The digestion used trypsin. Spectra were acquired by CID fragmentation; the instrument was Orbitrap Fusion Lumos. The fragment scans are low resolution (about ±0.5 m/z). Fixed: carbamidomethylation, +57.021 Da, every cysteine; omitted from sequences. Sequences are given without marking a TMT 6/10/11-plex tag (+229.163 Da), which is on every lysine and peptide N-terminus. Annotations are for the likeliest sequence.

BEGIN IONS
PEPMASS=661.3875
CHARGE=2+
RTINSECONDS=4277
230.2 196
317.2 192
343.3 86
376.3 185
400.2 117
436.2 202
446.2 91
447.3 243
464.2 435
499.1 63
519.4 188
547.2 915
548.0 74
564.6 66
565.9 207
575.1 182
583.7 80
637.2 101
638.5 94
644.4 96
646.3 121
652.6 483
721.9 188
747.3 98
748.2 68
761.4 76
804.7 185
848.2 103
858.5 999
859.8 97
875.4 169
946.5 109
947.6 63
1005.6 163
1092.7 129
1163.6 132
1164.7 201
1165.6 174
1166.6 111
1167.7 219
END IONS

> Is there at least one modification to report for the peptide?
No.

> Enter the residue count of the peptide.
7 residues.

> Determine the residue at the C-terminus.
Lysine, symbol K.

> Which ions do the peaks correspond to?
| m/z | ion |
|---|---|
| 376.3 | y1 +K |
| 447.3 | y2 +A |
| 761.4 | y4 +WQ |
| 858.5 | y5 +P |
| 1005.6 | y6 +F |
| 317.2 | b1 +S |
| 464.2 | b2 +F |
| 747.3 | b4 +PW |
| 875.4 | b5 +Q |
| 946.5 | b6 +A |
| 446.2 | b2-H2O |
| 436.2 | a2 |
| 652.6 | p-H2O++ |
| 947.6 | b6 isotope |

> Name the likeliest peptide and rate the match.
SFPWQAK
Estimated confidence: confident, 99%

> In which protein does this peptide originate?
Haptoglobin (HP, P00738), residues 172 to 178; it is shared, with other genes numbering 1.

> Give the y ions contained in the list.
y1, y2, y4, y5 and y6.

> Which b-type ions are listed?
b1, b2, b4, b5 and b6.